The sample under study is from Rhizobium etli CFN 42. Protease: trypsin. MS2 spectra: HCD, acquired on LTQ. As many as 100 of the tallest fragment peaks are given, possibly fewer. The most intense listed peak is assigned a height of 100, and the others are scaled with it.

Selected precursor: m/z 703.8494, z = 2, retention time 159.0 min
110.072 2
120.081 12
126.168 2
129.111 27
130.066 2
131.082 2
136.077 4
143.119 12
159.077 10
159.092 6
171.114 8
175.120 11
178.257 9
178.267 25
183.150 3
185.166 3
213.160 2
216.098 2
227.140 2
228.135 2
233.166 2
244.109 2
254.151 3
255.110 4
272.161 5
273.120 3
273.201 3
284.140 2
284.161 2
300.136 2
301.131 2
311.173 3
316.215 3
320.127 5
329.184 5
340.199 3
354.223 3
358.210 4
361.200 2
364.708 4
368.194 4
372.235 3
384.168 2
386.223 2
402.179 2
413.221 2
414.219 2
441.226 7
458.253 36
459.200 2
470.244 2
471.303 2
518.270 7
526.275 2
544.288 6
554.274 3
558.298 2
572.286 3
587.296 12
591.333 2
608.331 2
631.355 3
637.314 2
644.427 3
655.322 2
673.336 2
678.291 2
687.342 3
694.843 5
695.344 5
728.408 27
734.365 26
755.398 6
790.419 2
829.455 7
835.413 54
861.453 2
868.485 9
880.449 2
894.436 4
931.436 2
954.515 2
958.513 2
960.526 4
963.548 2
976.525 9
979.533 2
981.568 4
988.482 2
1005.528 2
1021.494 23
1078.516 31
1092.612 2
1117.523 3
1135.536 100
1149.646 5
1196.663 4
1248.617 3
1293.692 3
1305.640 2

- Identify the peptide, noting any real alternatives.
  TGIGGWTFEPWR
ID confidence: confident

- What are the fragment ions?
  175.120 is y1, 361.200 is y2, 458.253 is y3, 587.296 is y4, 734.365 is y5, 835.413 is y6, 1021.494 is y7, 1078.516 is y8, 1135.536 is y9, 1248.617 is y10, 1305.640 is y11, 159.077 is b2, 272.161 is b3, 329.184 is b4, 572.286 is b6, 673.336 is b7, 441.226 is y3-NH3, 1117.523 is y9-H2O, 254.151 is b3-H2O, 311.173 is b4-H2O, 368.194 is b5-H2O, 554.274 is b6-H2O, 655.322 is b7-H2O, 931.436 is b9-H2O, 131.082 is a2, 544.288 is a6, 694.843 is prec-H2O^2, 143.119 is internal GI-CO, 171.114 is internal GI, 228.135 is internal GIG, 244.109 is internal GW, 284.140 is internal PW, 301.131 is internal GGW, 402.179 is internal GGWT, 414.219 is internal IGGW, 120.081 is Imm-F, 159.092 is Imm-W, 695.344 is prec-H2O^2 isotope

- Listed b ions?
  b2, b3, b4, b6 and b7.